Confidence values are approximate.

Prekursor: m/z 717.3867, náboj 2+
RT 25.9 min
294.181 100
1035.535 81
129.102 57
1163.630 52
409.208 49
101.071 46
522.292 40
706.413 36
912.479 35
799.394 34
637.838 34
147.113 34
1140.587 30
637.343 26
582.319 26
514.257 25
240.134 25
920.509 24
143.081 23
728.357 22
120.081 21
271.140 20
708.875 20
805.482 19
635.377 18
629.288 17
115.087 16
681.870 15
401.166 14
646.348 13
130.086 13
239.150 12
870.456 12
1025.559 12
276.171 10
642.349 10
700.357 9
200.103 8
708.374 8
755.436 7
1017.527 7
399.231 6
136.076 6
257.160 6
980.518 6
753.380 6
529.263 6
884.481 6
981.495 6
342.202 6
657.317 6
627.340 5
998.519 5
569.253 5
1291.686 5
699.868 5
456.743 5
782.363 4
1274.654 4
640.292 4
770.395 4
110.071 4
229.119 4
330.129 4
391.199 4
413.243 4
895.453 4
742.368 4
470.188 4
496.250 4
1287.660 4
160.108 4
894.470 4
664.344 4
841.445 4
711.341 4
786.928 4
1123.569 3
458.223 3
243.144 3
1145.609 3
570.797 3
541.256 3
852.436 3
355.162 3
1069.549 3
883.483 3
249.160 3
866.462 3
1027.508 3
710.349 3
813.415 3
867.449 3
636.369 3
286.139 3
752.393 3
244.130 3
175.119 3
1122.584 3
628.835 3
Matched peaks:
y1 +K: 147.11
y2 +F: 294.18
y3 +D: 409.21
y4 +I: 522.29
y5 +I: 635.38
y6 +A: 706.41
y7 +V: 805.48
y8 +D: 920.51
y9 +D: 1035.54
y10 +K: 1163.63
y10(2+): 582.32
y11 +Q: 1291.69
y11(2+): 646.35
y12(2+) +A: 681.87
b2 +AA: 143.08
b3 +Q: 271.14
b4 +K: 399.23
b5 +D: 514.26
b6 +D: 629.29
b7 +V: 728.36
b8 +A: 799.39
b9 +I: 912.48
b9(2+): 456.74
b10 +I: 1025.56
b11 +D: 1140.59
b11(2+): 570.80
b12 +F: 1287.66
y1-H2O: 129.10
y1-NH3: 130.09
y2-H2O: 276.17
y3-H2O: 391.20
y9-H2O: 1017.53
y10-H2O: 1145.61
y11-NH3: 1274.65
y11-H2O(2+): 637.34
y11-NH3(2+): 637.84
b5-H2O: 496.25
b7-H2O: 710.35
b8-NH3: 782.36
b9-H2O: 894.47
b9-NH3: 895.45
b11-H2O: 1122.58
b11-NH3: 1123.57
a2: 115.09
a3: 243.14
a7: 700.36
a9: 884.48
parent-H2O(2+): 708.37
parent-NH3(2+): 708.88
internal AQ: 200.10
internal ID: 229.12
internal KD: 244.13
internal QK: 257.16
internal DVA: 286.14
internal DDV: 330.13
internal IID: 342.20
internal DDVA: 401.17
internal AIID: 413.24
internal KDDV: 458.22
Imm-Q: 101.07
Imm-F: 120.08
Matches:
#1 AAQKDDVAIIDFK | high, 99%
Molecular formula: C64H104N16O21
Matched intensity: 85%
Bonds covered: 12 of 12
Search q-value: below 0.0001
Protein's organism: Akkermansia muciniphila
Measured neutral mass: 1432.759 Da

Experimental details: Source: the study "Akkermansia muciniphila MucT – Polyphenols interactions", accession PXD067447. The sample originates from Akkermansia muciniphila ATCC BAA-835. Digestion of the proteins employed trypsin. Fragment spectra were generated by HCD and measured on Orbitrap Exploris 480.